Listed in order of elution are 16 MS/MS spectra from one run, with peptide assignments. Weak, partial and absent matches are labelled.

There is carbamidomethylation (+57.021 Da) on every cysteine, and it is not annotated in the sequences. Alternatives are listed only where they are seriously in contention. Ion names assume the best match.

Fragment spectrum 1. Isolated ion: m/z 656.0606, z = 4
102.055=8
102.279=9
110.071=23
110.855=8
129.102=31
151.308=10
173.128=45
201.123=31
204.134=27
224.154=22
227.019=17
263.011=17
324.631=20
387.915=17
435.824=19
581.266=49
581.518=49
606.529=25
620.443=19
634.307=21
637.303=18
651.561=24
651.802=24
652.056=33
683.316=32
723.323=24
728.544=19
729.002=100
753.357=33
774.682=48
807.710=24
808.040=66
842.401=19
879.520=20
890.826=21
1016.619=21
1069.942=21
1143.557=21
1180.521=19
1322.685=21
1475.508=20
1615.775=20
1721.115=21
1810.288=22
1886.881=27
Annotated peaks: y2 +GK at 204.13, y17^3 at 683.32, y18^3 +H at 729.00, y19^3 +H at 774.68, y19^4 at 581.27, y20^3 +V at 807.71, y21^4 +L at 634.31, b2 +SL at 201.12, b19^3 at 753.36, y1-H2O at 129.10, a2 at 173.13, parent-H2O^4 at 651.56, parent-NH3^4 at 651.80, E immonium at 102.06, H immonium at 110.07, y19^4 M+1 at 581.52, parent-NH3^4 M+1 at 652.06, y20^3 M+1 at 808.04
Match: SLVHHQRVHSGERPYQCGECGK (confidence 0.90)
Mods: only the fixed ones; Chemical formula: C108H169N39O34S2; Matched intensity: 56%; Bond coverage: 7 of 21

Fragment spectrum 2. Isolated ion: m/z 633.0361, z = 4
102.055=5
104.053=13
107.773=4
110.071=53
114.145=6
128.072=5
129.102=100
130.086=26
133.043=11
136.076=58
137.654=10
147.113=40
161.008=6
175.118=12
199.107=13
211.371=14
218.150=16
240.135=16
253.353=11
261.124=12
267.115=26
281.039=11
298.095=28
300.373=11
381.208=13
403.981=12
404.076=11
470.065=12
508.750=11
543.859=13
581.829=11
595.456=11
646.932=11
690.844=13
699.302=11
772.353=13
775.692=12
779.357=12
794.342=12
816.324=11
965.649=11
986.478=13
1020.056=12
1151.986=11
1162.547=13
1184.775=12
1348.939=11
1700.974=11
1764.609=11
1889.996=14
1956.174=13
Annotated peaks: y1 +K at 147.11, y2 +A at 218.15, y3 +Y at 381.21, b13^2 at 772.35, y1-H2O at 129.10, y1-NH3 at 130.09, b12-H2O^2 at 699.30, a2 at 267.12, E immonium at 102.06, M immonium at 104.05, H immonium at 110.07, C(cam) immonium at 133.04, Y immonium at 136.08
Match: MYHCHSGSKPTEKGANEYAYAK (confidence 0.60); alternatively another sequence or form (confidence 0.40)

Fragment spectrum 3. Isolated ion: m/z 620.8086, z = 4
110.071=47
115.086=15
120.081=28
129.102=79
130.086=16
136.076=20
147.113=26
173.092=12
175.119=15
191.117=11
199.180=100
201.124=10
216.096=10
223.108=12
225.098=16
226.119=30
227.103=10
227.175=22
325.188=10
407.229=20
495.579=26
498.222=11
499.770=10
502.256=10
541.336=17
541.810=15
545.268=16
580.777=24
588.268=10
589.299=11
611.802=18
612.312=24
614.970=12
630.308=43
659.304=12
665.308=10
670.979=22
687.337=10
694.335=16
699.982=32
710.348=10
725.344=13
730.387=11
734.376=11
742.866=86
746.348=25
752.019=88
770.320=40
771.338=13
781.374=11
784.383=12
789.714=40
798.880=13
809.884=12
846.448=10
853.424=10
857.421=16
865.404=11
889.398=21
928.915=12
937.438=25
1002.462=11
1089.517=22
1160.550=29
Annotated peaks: y1 +K at 147.11, y5 at 687.34, y7 +SD at 889.40, y8 +L at 1002.46, y9 +S at 1089.52, y9^2 at 545.27, y10 +A at 1160.55, y10^2 at 580.78, y11^2 +V at 630.31, y12^2 +Q at 694.34, y13^2 +P at 742.87, y13^3 at 495.58, y15^2 +TQ at 857.42, y16^2 +C at 937.44, y17^3 +H at 670.98, y18^3 +S at 699.98, y20^3 +GV at 752.02, y21^3 +I at 789.71, b2 +II at 227.18, y1-H2O at 129.10, y1-NH3 at 130.09, y16-NH3^2 at 928.92, a2 at 199.18, int(SL) at 201.12, int(SH) at 225.10, int(QP) at 226.12, int(PQV) at 325.19, H immonium at 110.07
Match: IIGVSHCTQPQVASLSDRHCSK (confidence 0.99)
Mods: only the fixed ones; Chemical formula: C102H170N34O34S2; Matched intensity: 64%; Bond coverage: 15 of 21

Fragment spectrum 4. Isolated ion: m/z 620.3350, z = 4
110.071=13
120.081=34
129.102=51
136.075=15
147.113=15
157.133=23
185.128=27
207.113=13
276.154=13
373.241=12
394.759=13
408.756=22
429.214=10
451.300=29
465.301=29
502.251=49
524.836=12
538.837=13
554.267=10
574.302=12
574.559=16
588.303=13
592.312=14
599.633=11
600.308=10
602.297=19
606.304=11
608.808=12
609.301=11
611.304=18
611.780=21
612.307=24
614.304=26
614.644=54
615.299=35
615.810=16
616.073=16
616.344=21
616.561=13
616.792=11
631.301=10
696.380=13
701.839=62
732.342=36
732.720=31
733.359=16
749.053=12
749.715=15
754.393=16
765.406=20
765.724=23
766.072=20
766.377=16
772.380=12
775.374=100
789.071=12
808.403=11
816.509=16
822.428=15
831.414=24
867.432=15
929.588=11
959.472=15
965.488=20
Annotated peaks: y1 +K at 147.11, y2 +E at 276.15, y4 +PE at 502.25, y5 +E at 631.30, y6 +T at 732.34, y7 +V at 831.41, y8 +Q at 959.47, y10^2 +EK at 608.81, y12^2 +GE at 701.84, y13^2 +F at 775.37, y15^2 +AI at 867.43, y17^2 +PV at 965.49, y20^3 +VHK at 765.41, y20^4 at 574.30, y21^3 +A at 789.07, b2 +LA at 185.13, b7^2 at 373.24, b8 +A at 816.51, b8^2 at 408.76, b9 +I at 929.59, b9^2 at 465.30, b10^2 +F at 538.84, b13^2 +GEE at 696.38, y1-H2O at 129.10, y13-H2O^2 at 766.38, a2 at 157.13, parent-NH3^4 at 616.07, H immonium at 110.07, F immonium at 120.08
Match: LAVHKPVAIFGEEKQVTEPEEK (confidence 0.99)
Mods: none; Chemical formula: C112H180N28O35; Matched intensity: 54%; Bond coverage: 16 of 21

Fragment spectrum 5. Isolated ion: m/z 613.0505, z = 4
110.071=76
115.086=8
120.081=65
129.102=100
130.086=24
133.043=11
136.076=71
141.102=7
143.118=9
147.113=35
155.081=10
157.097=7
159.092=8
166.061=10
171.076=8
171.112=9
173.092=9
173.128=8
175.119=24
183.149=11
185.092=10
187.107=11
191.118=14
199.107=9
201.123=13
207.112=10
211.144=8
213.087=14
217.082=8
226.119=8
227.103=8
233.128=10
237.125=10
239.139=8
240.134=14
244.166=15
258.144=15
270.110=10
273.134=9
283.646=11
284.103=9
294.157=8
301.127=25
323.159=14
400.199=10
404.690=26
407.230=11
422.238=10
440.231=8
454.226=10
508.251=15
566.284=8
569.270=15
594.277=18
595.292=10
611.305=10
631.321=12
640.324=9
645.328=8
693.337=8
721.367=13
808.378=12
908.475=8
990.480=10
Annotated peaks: y1 +K at 147.11, y3 +FQ at 422.24, y8 at 908.48, y11^2 +PDT at 611.31, b2 +YH at 301.13, b3 +V at 400.20, b5 +GH at 594.28, b6 +V at 693.34, b7 +D at 808.38, b7^2 at 404.69, b8^2 +V at 454.23, y1-H2O at 129.10, y1-NH3 at 130.09, y2-NH3 at 258.14, b9-H2O at 990.48, a2 at 273.13, a5 at 566.28, int(GP) at 155.08, int(VG) at 157.10, int(VT-CO) at 173.13, int(PD-CO) at 185.09, int(VT) at 201.12, int(PD) at 213.09, int(DT) at 217.08, int(GPD) at 270.11, int(HVG) at 294.16, H immonium at 110.07, F immonium at 120.08, Y immonium at 136.08
Match: YHVGHVDVTYGPDTSGKDVFQK (confidence 0.90)
Mods: none; Chemical formula: C110H161N29O35; Matched intensity: 63%; Bond coverage: 10 of 21

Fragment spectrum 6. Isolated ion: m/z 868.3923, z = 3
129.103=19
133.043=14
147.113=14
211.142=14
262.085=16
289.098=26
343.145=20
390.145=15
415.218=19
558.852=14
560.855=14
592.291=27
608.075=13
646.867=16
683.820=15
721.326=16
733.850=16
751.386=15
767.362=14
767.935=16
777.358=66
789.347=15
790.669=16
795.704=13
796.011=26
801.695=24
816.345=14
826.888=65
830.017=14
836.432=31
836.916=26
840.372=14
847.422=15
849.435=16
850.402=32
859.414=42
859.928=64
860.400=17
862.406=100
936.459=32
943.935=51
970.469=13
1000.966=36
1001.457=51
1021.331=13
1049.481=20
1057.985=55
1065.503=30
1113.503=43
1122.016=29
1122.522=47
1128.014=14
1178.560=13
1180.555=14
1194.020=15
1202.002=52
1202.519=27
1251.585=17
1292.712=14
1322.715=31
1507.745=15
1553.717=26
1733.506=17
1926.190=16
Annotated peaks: y5 at 592.29, y6 +E at 721.33, y7 +K at 849.44, y8 +S at 936.46, y9 +E at 1065.50, y10 +W at 1251.59, y12^2 +TN at 733.85, y13 +S at 1553.72, y13^2 at 777.36, y14^2 +V at 826.89, y15^2 +A at 862.41, y16^2 +Y at 943.94, y17^2 +N at 1000.97, y18^2 +N at 1057.99, y19^2 +Q at 1122.02, y20^3 +C at 801.70, y18-NH3^2 at 1049.48, y19-NH3^2 at 1113.50, b3-H2O at 343.15, int(TC) at 262.09, int(CQ) at 289.10, int(TCQ) at 390.15, C(cam) immonium at 133.04, y19^2 M+1 at 1122.52
Match: VTCQNNYAVSTNWESKEMQASR (confidence 0.99)
Mods: only the fixed ones; Chemical formula: C107H167N33O39S2; Matched intensity: 49%; Bond coverage: 15 of 21

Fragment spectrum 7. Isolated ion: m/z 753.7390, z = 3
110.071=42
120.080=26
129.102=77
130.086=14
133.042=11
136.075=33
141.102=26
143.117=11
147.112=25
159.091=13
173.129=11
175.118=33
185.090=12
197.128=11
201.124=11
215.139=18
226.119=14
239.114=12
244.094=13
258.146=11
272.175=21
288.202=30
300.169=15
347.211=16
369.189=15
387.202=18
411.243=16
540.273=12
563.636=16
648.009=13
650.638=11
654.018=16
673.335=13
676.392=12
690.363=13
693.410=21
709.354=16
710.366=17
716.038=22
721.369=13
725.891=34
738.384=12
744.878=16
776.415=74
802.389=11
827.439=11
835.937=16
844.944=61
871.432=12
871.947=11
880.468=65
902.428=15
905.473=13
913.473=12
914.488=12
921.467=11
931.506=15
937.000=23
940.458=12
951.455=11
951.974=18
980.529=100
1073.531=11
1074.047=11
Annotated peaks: y1 +R at 175.12, y2 +P at 272.18, y6 at 693.41, y6^2 at 347.21, y8^2 +GA at 411.24, y14^2 at 690.36, y15^2 +A at 725.89, y16^2 +T at 776.42, y17^2 +H at 844.94, y19^2 +LA at 937.00, y20^2 +S at 980.53, y20^3 at 654.02, y21^3 +W at 716.04, b2 +IW at 300.17, b3 +S at 387.20, b8 at 880.47, y6-NH3 at 676.39, y17-H2O^2 at 835.94, b3-H2O at 369.19, b18-H2O^2 at 871.95, int(SL-CO) at 173.13, int(SL) at 201.12, int(GAP) at 226.12, int(HT) at 239.11, int(SAV) at 258.15, H immonium at 110.07, W immonium at 159.09
Match: IWSLAHTATASAVEGAPPARPR (confidence 0.90)
Mods: none; Chemical formula: C100H159N31O29; Matched intensity: 54%; Bond coverage: 11 of 21

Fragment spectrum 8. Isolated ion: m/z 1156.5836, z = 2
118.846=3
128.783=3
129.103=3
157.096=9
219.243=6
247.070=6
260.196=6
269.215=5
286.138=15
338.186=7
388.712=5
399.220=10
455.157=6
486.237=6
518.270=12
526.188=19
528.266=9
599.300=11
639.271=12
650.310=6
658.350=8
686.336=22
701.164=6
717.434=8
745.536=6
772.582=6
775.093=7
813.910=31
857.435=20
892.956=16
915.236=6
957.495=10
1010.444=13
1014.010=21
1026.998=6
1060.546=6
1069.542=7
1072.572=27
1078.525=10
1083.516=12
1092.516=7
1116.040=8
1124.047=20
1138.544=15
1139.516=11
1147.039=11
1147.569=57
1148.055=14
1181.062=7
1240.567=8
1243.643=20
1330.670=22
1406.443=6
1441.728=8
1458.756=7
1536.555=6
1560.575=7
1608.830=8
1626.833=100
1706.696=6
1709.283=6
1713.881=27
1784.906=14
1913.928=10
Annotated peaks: y2 +LK at 260.20, y6 at 717.43, y9 +PEE at 1072.57, y11 +GN at 1243.64, y12 +S at 1330.67, y13 +Q at 1458.76, y15 +PA at 1626.83, y15^2 at 813.91, y16 +S at 1713.88, y16^2 at 857.44, y17 +A at 1784.91, y17^2 at 892.96, y18 +E at 1913.93, y18^2 at 957.50, y19^2 +L at 1014.01, y20^2 +E at 1078.53, b2 +GV at 157.10, b3 +E at 286.14, b4 +L at 399.22, b5 +E at 528.27, b6 +A at 599.30, b7 +S at 686.34, b13 at 1240.57, b20^2 at 1027.00, b21^2 +L at 1083.52, y13-NH3 at 1441.73, y15-H2O at 1608.83, y20-H2O^2 at 1069.54, a2 at 129.10, parent-H2O^2 at 1147.57, parent-NH3^2 at 1148.06
Match: GVELEASPAQSGNPEETDKLLK (confidence 0.99)
Mods: none; Chemical formula: C98H162N26O38; Matched intensity: 67%; Bond coverage: 13 of 21

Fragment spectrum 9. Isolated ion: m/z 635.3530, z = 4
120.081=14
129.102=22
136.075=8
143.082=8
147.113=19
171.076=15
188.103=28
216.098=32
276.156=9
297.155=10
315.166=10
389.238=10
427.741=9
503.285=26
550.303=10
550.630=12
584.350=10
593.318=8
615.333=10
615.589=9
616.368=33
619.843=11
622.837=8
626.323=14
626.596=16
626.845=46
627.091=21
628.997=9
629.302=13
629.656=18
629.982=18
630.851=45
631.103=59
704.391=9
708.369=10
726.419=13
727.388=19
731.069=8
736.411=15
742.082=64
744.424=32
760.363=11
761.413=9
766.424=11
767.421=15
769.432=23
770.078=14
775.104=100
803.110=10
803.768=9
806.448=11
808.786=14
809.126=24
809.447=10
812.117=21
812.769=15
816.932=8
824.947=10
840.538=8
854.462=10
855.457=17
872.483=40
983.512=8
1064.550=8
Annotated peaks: y1 +K at 147.11, y2 +E at 276.16, y3 +L at 389.24, y4 +N at 503.29, y5 +L at 616.37, y6 +Q at 744.42, y7 +Q at 872.48, y18^3 at 704.39, y19^3 +L at 742.08, y20^3 +V at 775.10, y21^3 +T at 808.79, b2 +NT at 216.10, b3 +V at 315.17, b5 +LR at 584.35, y1-H2O at 129.10, y6-H2O at 726.42, y7-NH3 at 855.46, y7-H2O^2 at 427.74, y8-NH3 at 983.51, b3-H2O at 297.16, b14-NH3^2 at 761.41, b15-H2O^2 at 824.95, a2 at 188.10, parent-H2O^4 at 630.85, parent-H2O^4 M+1 at 631.10, y21^3 M+1 at 809.13
Match: NTVLRPSLGKTEELQQQLNLEK (confidence 0.99)
Mods: none; Chemical formula: C109H188N32O37; Matched intensity: 57%; Bond coverage: 12 of 21

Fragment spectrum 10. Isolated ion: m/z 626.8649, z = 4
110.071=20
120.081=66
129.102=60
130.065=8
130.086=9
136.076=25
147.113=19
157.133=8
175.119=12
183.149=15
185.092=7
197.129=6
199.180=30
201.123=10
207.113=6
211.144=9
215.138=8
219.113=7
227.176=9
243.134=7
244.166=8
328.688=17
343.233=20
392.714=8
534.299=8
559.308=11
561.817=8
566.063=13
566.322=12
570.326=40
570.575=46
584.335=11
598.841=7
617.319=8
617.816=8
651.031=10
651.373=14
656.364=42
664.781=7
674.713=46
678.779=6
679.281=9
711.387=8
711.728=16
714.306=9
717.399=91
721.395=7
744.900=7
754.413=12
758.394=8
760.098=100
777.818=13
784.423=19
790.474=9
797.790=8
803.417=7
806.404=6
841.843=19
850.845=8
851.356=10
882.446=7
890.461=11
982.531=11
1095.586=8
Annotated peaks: y1 +R at 175.12, y6 at 790.47, y15^3 at 584.34, y17^3 +AE at 651.03, y18^3 +A at 674.71, y19^3 +Q at 717.40, y20^3 +K at 760.10, y20^4 at 570.33, y21^3 +I at 797.79, b2 +LI at 227.18, a2 at 199.18, F immonium at 120.08, y20^4 M+1 at 570.58
Match: LIKQAAEGKPRPRPGDLIEIFR (confidence 0.90)
Mods: none; Chemical formula: C113H190N34O30; Matched intensity: 44%; Bond coverage: 8 of 21

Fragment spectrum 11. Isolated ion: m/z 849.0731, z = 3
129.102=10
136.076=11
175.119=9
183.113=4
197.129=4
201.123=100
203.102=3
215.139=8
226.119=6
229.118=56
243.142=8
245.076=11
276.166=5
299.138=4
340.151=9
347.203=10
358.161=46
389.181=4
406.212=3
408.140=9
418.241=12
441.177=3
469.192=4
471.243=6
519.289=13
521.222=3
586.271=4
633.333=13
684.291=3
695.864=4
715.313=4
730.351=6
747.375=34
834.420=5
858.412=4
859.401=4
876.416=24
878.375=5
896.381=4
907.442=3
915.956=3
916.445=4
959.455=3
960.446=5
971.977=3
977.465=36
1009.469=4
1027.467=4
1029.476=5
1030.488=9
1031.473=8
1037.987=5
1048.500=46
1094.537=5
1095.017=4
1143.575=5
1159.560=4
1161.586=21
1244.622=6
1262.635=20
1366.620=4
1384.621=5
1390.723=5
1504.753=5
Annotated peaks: y1 +R at 175.12, y2 +T at 276.17, y3 +A at 347.20, y4 +A at 418.24, y5 +T at 519.29, y6 +N at 633.33, y7 +N at 747.38, y8 +E at 876.42, y9 +T at 977.47, y10 +A at 1048.50, y11 +L at 1161.59, y12 +T at 1262.64, y13 +K at 1390.72, y13^2 at 695.86, y15^2 +YN at 834.42, y16^2 +Y at 915.96, y18^2 +DE at 1037.99, y19^2 +L at 1094.54, b2 +DL at 229.12, b3 +E at 358.16, b4 +L at 471.24, b5 +D at 586.27, b6 +E at 715.31, b7 +Y at 878.38, b11 at 1384.62, y7-NH3 at 730.35, y8-H2O at 858.41, y9-H2O at 959.46, y9-NH3 at 960.45, y10-H2O at 1030.49, y10-NH3 at 1031.47, y11-H2O at 1143.58, y12-H2O at 1244.62, y16-NH3^2 at 907.44, y18-NH3^2 at 1029.48, b3-H2O at 340.15, b11-H2O at 1366.62, a2 at 201.12, int(TL-H2O) at 197.13, int(TL) at 215.14, int(DE) at 245.08, int(DEY) at 408.14, int(YYN) at 441.18, int(LDEY) at 521.22, Y immonium at 136.08
Match: DLELDEYYNKTLATENNTAATR (confidence 0.99)
Mods: none; Chemical formula: C108H169N29O42; Matched intensity: 88%; Bond coverage: 19 of 21

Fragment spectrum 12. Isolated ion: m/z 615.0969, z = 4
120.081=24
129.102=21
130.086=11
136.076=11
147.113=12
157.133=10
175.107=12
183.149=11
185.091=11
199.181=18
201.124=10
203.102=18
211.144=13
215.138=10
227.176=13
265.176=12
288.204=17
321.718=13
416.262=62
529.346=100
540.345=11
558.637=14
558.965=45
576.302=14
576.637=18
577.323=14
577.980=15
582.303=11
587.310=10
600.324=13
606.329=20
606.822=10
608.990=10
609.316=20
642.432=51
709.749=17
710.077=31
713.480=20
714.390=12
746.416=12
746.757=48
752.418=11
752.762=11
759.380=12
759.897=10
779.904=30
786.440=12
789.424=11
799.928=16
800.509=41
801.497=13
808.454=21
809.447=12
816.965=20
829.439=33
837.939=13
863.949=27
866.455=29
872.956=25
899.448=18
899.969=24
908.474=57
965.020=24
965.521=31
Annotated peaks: y2 +LR at 288.20, y3 +Q at 416.26, y4 +L at 529.35, y4^2 at 265.18, y5 +L at 642.43, y5^2 at 321.72, y7 +SA at 800.51, y19^3 at 709.75, y20^3 +Q at 752.42, b2 +TT at 203.10, b11^2 at 609.32, b13^2 +PL at 714.39, b14^2 +M at 779.90, b15^2 +V at 829.44, b16^2 +S at 872.96, b16^3 at 582.30, b17^2 +A at 908.47, b18^2 +L at 965.02, y14-H2O^2 at 786.44, b2-H2O at 185.09, b16-H2O^2 at 863.95, b17-NH3^2 at 899.97, a2 at 175.11, int(PL-CO) at 183.15, int(LL-CO) at 199.18, int(PL) at 211.14, int(LL) at 227.18, b18^2 M+1 at 965.52
Match: TTQPSPKKPDHPLMVSALLQLR (confidence 0.99)
Mods: none; Chemical formula: C109H185N31O31S; Matched intensity: 55%; Bond coverage: 11 of 21

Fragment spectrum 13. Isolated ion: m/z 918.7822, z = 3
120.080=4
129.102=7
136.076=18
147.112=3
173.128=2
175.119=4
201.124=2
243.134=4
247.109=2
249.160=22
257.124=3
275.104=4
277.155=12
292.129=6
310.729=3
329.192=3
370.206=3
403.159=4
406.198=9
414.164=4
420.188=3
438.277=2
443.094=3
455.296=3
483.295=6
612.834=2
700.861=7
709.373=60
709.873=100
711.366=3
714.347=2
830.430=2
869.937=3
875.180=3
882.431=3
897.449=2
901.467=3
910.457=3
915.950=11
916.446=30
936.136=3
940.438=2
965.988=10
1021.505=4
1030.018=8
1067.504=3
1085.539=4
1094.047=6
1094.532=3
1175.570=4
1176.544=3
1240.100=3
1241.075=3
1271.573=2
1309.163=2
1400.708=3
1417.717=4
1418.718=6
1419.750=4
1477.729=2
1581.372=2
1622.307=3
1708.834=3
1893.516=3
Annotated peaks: y1 +R at 175.12, y3 +GP at 329.19, y11^2 at 709.37, y15^2 at 915.95, b2 +YL at 277.16, b3 +E at 406.20, b8 at 1021.51, y11-NH3 at 1400.71, y11-NH3^2 at 700.86, a2 at 249.16, int(PNSD) at 414.16, int(YQQ) at 420.19, F immonium at 120.08, Y immonium at 136.08, y11^2 M+1 at 709.87
Match: YLEYQQVPNSDPPRYEFLWGPR (confidence 0.90)
Mods: none; Chemical formula: C129H180N32O36; Matched intensity: 57%; Bond coverage: 7 of 21

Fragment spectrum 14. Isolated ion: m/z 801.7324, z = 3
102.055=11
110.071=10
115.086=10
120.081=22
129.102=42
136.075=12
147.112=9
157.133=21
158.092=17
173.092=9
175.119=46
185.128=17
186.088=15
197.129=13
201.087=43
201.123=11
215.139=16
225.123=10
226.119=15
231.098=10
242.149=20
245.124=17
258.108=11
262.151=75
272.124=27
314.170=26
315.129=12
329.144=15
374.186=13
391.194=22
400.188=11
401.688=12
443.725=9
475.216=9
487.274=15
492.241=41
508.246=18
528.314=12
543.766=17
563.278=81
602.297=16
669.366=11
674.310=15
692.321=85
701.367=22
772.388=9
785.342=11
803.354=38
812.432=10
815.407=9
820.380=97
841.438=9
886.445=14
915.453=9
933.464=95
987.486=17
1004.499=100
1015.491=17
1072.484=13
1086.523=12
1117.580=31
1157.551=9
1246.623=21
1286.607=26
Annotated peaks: y1 +R at 175.12, y2 +S at 262.15, y3 +E at 391.19, y4 +T at 492.24, y5 +A at 563.28, y6 +E at 692.32, y7 +Q at 820.38, y8 +L at 933.46, y9 +A at 1004.50, y10 +I at 1117.58, y11 +E at 1246.62, b3 +MNK at 374.19, b4 +L at 487.27, b5 +D at 602.30, b6 +V at 701.37, b7 +N at 815.41, b8 +A at 886.45, b8^2 at 443.73, b9 +E at 1015.49, b9^2 at 508.25, b10 +A at 1086.52, b10^2 at 543.77, b12 +AE at 1286.61, y1-NH3 at 158.09, y2-NH3 at 245.12, y4-NH3 at 475.22, y6-H2O at 674.31, y7-NH3 at 803.35, y7-H2O^2 at 401.69, y8-H2O at 915.45, a9 at 987.49, int(IA-CO) at 157.13, int(AT) at 173.09, int(IA) at 185.13, int(NA) at 186.09, int(AE) at 201.09, int(TE) at 231.10, int(LQ) at 242.15, int(QE) at 258.11, int(AEA) at 272.12, int(AEI) at 314.17, int(NAE) at 315.13, int(DVN) at 329.14, E immonium at 102.06
Match: MNKLDVNAEAAEIALQEATESR (confidence 0.99)
Mods: none; Chemical formula: C99H167N29O38S; Matched intensity: 82%; Bond coverage: 19 of 21

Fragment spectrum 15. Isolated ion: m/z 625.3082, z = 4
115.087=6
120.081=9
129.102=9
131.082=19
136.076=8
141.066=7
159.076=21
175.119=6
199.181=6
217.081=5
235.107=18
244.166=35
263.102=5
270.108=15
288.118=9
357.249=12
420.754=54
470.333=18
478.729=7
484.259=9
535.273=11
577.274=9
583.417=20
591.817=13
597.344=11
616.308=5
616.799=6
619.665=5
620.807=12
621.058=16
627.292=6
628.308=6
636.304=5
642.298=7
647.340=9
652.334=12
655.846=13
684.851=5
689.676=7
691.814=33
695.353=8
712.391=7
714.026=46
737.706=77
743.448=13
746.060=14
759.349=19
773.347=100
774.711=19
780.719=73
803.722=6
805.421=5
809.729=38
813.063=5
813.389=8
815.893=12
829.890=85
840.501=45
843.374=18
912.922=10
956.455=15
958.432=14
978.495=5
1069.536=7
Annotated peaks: y1 +R at 175.12, y4 +SWE at 577.27, y6 +EH at 843.37, y7 +I at 956.46, y7^2 at 478.73, y8 +L at 1069.54, y8^2 at 535.27, y9^2 +L at 591.82, y10^2 +Q at 655.85, y11^2 +L at 712.39, y13^2 +DA at 805.42, y16^3 +GCK at 652.33, y18^3 +GQ at 714.03, y19^3 +A at 737.71, y20^3 +E at 780.72, y21^3 +S at 809.73, b2 +AS at 159.08, b3 +E at 288.12, b2-H2O at 141.07, b3-H2O at 270.11, a2 at 131.08, parent-H2O^4 at 620.81, int(SE) at 217.08, parent-H2O^4 M+1 at 621.06
Match: ASEAGQGCKDALQLLIEHSWER (confidence 0.99)
Mods: only the fixed ones; Chemical formula: C106H168N32O36S; Matched intensity: 40%; Bond coverage: 14 of 21

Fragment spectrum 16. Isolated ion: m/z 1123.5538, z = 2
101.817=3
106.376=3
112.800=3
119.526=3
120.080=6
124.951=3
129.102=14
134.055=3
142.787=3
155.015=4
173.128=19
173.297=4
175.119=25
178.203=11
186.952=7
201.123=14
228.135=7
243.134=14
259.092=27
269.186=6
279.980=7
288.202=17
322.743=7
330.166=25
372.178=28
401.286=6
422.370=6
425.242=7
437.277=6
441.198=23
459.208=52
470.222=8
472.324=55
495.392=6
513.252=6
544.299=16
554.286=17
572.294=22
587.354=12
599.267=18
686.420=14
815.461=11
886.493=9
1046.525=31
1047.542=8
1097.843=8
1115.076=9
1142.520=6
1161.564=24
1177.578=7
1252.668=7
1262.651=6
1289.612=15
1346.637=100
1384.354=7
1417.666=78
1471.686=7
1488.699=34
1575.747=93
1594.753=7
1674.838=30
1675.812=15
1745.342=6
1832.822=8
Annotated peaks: y1 +R at 175.12, y2 +L at 288.20, y3 +I at 401.29, y4 +A at 472.32, y5 +D at 587.35, y6 +V at 686.42, y7 +E at 815.46, y8 +A at 886.49, y9 +C at 1046.53, y10 +D at 1161.56, y11 +Q at 1289.61, y12 +G at 1346.64, y13 +A at 1417.67, y14 +A at 1488.70, y15 +S at 1575.75, y16 +V at 1674.84, b2 +SL at 201.12, b3 +E at 330.17, b4 +E at 459.21, b5 +L at 572.29, y14-NH3 at 1471.69, b4-H2O at 441.20, b5-H2O at 554.29, a2 at 173.13, a5 at 544.30, int(LE) at 243.13, int(EE) at 259.09, int(LEE) at 372.18
Match: SLEELVSAAGQDCAEVDAILR (confidence 0.99)
Mods: only the fixed ones; Chemical formula: C93H156N26O36S; Matched intensity: 77%; Bond coverage: 19 of 20

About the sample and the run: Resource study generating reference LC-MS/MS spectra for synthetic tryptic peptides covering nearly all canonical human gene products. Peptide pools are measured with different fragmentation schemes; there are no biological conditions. Conditions of this sample: run type: standard. Precursor fragmentation: HCD. These are synthetic peptides, not a digest.